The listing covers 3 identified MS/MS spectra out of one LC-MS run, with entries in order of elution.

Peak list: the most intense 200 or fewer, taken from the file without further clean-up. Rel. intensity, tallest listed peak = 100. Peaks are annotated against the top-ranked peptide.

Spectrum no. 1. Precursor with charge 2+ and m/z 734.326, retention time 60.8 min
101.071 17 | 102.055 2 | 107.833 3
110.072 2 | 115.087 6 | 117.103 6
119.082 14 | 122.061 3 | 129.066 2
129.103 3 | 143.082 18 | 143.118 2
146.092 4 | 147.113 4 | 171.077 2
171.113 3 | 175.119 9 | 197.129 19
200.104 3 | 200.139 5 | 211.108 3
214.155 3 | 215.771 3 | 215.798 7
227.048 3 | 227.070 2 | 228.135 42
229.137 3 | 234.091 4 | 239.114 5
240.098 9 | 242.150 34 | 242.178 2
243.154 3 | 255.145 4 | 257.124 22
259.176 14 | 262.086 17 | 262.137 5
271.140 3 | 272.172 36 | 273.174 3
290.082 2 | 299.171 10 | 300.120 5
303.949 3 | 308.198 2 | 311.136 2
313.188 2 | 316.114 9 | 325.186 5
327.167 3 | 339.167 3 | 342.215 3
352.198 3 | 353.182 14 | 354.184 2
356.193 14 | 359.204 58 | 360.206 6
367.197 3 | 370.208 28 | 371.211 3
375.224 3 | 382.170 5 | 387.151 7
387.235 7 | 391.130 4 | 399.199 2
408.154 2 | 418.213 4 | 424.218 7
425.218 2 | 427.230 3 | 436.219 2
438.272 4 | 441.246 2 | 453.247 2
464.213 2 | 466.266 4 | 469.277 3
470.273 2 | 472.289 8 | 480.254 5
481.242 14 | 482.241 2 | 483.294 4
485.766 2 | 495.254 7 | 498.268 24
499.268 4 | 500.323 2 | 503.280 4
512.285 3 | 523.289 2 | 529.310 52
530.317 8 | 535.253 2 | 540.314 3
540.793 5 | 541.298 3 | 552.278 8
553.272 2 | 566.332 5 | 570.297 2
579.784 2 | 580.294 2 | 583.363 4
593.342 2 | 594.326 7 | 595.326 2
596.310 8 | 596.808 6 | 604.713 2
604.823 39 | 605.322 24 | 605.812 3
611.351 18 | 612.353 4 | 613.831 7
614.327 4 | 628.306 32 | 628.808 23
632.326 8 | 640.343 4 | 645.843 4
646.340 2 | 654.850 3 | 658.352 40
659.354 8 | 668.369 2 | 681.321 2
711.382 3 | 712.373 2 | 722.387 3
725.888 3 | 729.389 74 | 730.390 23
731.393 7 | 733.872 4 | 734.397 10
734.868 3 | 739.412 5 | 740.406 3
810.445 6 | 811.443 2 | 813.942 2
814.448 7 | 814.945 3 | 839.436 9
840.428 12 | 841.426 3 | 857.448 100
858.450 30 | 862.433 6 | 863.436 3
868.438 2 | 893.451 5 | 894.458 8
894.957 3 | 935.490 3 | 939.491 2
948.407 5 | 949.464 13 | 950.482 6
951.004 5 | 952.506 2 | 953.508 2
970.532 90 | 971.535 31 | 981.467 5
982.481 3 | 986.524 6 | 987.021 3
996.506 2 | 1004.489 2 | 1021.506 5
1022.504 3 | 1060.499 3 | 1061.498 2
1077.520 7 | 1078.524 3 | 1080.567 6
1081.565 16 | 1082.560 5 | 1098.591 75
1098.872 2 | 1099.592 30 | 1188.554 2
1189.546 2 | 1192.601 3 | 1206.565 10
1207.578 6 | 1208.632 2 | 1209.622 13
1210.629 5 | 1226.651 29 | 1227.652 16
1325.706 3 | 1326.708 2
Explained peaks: 101.071: Q immonium | 102.055: E immonium | 129.103: y(1)-H2O | 147.113: y(1) | 234.091: a(2) | 262.086: b(2) | 262.137: y(2) | 375.224: y(3) | 391.130: b(3) | 503.280: y(4) | 632.326: y(5) | 862.433: y(7) | 863.436: y(7) M+1 | 949.464: y(8) | 1060.499: y(9)-NH3 | 1061.498: y(9)-NH3 M+1 | 1077.520: y(9) | 1078.524: y(9) M+1 | 1188.554: y(10)-H2O | 1206.565: y(10) | 1207.578: y(10) M+1
Peptide call: TC(cam)EQSMVEQLDK
Confidence: probable
Calculated monoisotopic mass: 1466.6381 Da; Bond coverage: 9 of 11; Protein: BRCA2 and CDKN1A-interacting protein (Bccip, Q9CWI3); Taxon: Mus musculus
Probable co-eluting peptide: AAVQQLQAEGLSPR (2+), giving 143.082: b(2) | 175.119: y(1) | 242.150: b(3) | 272.172: y(2) | 359.204: y(3) | 370.208: b(4) | 472.289: y(4) | 498.268: b(5) | 529.310: y(5) | 611.351: b(6) | 658.352: y(6) | 729.389: y(7) | 739.412: b(7) | 810.445: b(8) | 857.448: y(8) | 939.491: b(9) | 970.532: y(9) | 996.506: b(10) | 1098.591: y(10) | 1226.651: y(11)

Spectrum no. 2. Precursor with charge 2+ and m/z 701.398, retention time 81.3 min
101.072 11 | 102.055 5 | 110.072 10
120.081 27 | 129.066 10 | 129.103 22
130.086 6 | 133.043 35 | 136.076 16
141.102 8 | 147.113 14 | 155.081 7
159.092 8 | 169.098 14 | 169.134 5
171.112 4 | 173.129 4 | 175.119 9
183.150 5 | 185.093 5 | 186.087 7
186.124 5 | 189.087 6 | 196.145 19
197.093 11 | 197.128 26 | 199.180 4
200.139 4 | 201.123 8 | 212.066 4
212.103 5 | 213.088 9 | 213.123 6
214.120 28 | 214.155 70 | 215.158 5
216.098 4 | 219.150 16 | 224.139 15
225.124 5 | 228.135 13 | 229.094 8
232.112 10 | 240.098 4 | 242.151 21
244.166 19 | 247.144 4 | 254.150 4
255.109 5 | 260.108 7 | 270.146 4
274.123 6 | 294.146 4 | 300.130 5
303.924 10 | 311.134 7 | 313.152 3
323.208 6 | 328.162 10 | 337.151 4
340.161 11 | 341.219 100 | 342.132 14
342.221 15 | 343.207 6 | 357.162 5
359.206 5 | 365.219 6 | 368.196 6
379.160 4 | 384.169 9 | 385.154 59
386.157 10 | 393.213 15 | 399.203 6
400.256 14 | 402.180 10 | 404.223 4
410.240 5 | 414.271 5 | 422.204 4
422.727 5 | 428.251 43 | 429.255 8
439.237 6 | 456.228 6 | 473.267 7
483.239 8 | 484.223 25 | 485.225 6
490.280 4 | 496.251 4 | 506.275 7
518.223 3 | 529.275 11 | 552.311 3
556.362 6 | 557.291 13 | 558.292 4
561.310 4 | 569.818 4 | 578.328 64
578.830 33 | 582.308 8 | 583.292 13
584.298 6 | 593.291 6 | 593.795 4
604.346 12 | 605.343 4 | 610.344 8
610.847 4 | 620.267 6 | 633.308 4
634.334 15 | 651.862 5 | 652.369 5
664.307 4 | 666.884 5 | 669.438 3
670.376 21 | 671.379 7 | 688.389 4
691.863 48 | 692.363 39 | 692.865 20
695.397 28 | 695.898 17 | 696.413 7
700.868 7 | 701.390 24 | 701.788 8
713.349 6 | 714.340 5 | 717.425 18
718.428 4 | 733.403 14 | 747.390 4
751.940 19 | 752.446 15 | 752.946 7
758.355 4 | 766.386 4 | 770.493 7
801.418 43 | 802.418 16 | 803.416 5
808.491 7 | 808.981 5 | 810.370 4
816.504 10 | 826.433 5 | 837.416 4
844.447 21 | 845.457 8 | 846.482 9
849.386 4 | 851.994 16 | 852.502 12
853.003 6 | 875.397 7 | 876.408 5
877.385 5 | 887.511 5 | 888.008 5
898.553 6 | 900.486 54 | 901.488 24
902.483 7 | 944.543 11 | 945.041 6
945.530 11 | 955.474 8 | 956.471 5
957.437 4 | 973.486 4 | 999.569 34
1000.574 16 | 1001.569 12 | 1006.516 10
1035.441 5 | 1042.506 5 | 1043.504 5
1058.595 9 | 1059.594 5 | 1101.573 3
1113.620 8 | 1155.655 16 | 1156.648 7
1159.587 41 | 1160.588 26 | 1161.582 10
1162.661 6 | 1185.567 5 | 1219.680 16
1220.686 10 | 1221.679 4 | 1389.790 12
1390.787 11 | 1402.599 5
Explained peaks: 101.072: Q immonium | 120.081: F immonium | 175.119: y(1) | 219.150: a(2) | 247.144: b(2) | 404.223: y(4) | 569.818: y(12)-NH3++ | 578.328: y(12)++ | 578.830: y(12)++ M+1 | 604.346: y(6) | 651.862: y(13)++ | 652.369: y(13)++ M+1 | 717.425: y(7) | 718.428: y(7) M+1 | 816.504: y(8) | 944.543: y(9) | 1058.595: y(11) | 1059.594: y(11) M+1 | 1155.655: y(12)
Peptide call: VFPGGQVLTVASAR
Confidence: probable
Calculated monoisotopic mass: 1400.7776 Da; Bond coverage: 9 of 13; Protein: Hemicentin-2 (Hmcn2, A2AJ76); Taxon: Mus musculus
Probable co-eluting peptide: QIC(cam)VVMLESPPK (2+), giving 147.113: y(1) | 242.151: b(2) | 244.166: y(2) | 341.219: y(3) | 402.180: b(3) | 428.251: y(4) | 557.291: y(5) | 670.376: y(6) | 801.418: y(7) | 844.447: b(7) | 900.486: y(8) | 973.486: b(8) | 1159.587: y(10)

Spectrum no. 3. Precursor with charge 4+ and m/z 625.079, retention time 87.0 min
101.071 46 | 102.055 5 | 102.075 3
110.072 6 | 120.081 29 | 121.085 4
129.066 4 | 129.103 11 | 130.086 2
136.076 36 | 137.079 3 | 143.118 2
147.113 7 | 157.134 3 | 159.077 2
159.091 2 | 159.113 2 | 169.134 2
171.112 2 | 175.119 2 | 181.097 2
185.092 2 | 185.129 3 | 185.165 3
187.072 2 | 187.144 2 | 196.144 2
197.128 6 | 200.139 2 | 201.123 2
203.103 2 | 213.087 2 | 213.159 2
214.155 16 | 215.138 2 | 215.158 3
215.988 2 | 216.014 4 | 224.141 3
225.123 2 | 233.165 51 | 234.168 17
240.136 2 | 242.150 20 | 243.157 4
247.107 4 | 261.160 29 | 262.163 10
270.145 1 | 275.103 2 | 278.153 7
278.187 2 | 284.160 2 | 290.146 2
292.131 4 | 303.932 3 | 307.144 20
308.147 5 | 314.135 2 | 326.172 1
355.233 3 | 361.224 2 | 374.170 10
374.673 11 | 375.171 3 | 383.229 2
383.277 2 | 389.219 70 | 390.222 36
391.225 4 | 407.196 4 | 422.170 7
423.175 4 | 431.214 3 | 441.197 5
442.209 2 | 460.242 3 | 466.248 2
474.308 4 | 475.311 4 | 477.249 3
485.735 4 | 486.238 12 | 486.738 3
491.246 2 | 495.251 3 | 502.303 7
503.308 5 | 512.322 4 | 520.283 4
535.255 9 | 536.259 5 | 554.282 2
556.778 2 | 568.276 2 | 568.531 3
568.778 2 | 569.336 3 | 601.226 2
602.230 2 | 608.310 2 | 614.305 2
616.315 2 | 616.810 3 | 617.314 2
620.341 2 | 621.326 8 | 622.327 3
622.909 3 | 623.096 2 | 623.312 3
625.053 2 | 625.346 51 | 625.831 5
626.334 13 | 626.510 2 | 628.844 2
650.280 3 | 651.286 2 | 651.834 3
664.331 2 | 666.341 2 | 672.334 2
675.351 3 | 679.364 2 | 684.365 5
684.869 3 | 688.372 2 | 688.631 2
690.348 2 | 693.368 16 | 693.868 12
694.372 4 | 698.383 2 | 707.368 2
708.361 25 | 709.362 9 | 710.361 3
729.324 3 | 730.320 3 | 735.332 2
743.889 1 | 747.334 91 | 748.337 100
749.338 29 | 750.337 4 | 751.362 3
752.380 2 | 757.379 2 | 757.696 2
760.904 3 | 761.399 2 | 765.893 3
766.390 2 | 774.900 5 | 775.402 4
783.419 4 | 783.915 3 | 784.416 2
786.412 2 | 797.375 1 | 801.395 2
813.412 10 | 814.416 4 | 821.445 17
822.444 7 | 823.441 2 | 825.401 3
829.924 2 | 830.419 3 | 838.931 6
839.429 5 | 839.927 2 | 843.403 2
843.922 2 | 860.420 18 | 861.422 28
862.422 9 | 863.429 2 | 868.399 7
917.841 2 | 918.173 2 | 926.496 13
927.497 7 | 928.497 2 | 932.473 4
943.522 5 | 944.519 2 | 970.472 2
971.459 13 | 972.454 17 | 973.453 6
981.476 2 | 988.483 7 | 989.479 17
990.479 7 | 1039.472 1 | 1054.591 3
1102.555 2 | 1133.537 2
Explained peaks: 101.071: Q immonium | 102.055: E immonium | 102.075: Q immonium M+1 | 129.103: y(1)-H2O | 130.086: y(1)-NH3 | 136.076: Y immonium | 137.079: Y immonium M+1 | 147.113: y(1) | 278.153: y(2) | 383.277: b(3) | 407.196: y(3) | 466.248: y(8)-H2O++ | 512.322: b(4) | 520.283: y(4) | 569.336: b(5) | 621.326: y(5) | 622.327: y(5) M+1 | 628.844: b(11)++ | 684.365: b(12)-H2O++ | 684.869: b(12)-H2O++ M+1 | 690.348: y(6)-H2O | 693.368: b(12)++ | 693.868: b(12)++ M+1 | 694.372: b(12)++ M+2 | 698.383: b(6) | 708.361: y(6) | 709.362: y(6) M+1 | 710.361: y(6) M+2 | 765.893: b(13)-H2O++ | 766.390: b(13)-H2O++ M+1 | 774.900: b(13)++ | 775.402: b(13)++ M+1 | 813.412: b(7) | 814.416: b(7) M+1 | 821.445: y(7) | 822.444: y(7) M+1 | 823.441: y(7) M+2 | 829.924: b(14)-H2O++ | 830.419: b(14)-NH3++ | 838.931: b(14)++ | 839.429: b(14)++ M+1 | 839.927: b(14)++ M+2 | 926.496: b(8) | 927.497: b(8) M+1 | 928.497: b(8) M+2 | 932.473: y(8)-NH3 | 1054.591: b(9)
Peptide call: RLLEGEDIKTTEYQLSTLEMK
Confidence: secure
Calculated monoisotopic mass: 2496.2782 Da; Bond coverage: 17 of 20; Protein: Keratin, type I cytoskeletal 20 (Krt20, Q9D312); Taxon: Mus musculus
Probable co-eluting peptide: FLQIPDIDC(cam)K (2+), giving 261.160: b(2) | 307.144: y(2) | 389.219: b(3) | 422.170: y(3) | 502.303: b(4) | 535.255: y(4) | 650.280: y(5) | 747.334: y(6) | 860.420: y(7) | 988.483: y(8)

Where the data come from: Derived from Mus musculus. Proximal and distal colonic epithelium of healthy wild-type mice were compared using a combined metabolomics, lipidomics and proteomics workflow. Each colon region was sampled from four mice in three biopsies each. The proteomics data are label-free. Recorded for this sample: genotype: wild type; health: healthy. Proteolysis: trypsin. Fragmentation was carried out by HCD, with Q Exactive HF-X as the instrument.